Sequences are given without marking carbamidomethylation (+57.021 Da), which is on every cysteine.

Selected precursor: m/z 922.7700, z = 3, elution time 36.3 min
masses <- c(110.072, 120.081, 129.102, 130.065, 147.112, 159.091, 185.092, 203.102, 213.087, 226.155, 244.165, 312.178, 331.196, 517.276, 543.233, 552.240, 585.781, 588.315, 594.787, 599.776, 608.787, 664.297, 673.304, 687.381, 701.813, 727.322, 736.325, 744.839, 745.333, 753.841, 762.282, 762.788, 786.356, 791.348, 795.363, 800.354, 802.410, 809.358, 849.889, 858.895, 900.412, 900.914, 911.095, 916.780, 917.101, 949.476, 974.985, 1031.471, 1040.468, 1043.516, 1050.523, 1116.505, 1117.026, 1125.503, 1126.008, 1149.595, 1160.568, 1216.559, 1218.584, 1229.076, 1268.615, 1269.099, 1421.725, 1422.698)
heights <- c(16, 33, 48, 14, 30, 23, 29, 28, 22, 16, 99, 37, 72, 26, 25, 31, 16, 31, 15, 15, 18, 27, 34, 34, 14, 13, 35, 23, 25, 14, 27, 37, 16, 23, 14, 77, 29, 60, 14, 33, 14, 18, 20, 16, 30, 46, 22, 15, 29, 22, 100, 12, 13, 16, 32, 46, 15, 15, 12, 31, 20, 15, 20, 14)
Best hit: ETTDSFHREIEGSQVTFDVAWSPK - 0.99
Molecular formula: C122H180N32O42 | Monoisotopic mass: 2765.2933 Da | From protein: Di-N-acetylchitobiase (CTBS, Q01459) | Location: 162-185 | Organism: Homo sapiens | Neutral mass: 2765.288 Da | Residues whose order the peaks leave open: E1-T2, T3-D4, S5-F6, R8-E9
Peaks accounted for: y1 147.112, y2 244.165, y3 331.196, y4 517.276, y5 588.315, y6 687.381, y7 802.410, y8 949.476, y9 1050.523, y10 1149.595, y17²⁺ 974.985, y18²⁺ 1043.516, y20²⁺ 1160.568, y22²⁺ 1268.615, b9²⁺ 552.240, b10 1216.559, b10²⁺ 608.787, b11²⁺ 673.304, b12²⁺ 701.813, b13²⁺ 745.333, b14²⁺ 809.358, b15²⁺ 858.895, b18²⁺ 1040.468, y1-H2O 129.102, y2-H2O 226.155, b2-H2O 213.087, b9-H2O²⁺ 543.233, b10-H2O²⁺ 599.776, b11-H2O²⁺ 664.297, b13-H2O²⁺ 736.325, b14-H2O²⁺ 800.354, b15-H2O²⁺ 849.889, b16-H2O²⁺ 900.412, b16-NH3²⁺ 900.914, b18-H2O²⁺ 1031.471, b20-H2O²⁺ 1116.505, a2 203.102, prec-NH3³⁺ 917.101, SP internal 185.092, H immonium 110.072, F immonium 120.081, W immonium 159.091

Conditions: Sampled organism(s): Homo sapiens. The study characterises the normal human urinary proteome and endogenous peptidome as a reference for biomarker discovery. Urine from six healthy individuals was separated by ultrafiltration into a protein fraction and an endogenous peptide fraction, which were each fractionated and analysed by LC-MS/MS in duplicate injections. Sample conditions: material: urine; clinical group: healthy; extract: protein fraction (ultrafiltration retentate, digested); fraction: fraction 7-9; method: LC-MS/MS, Q Exactive. These are HCD spectra.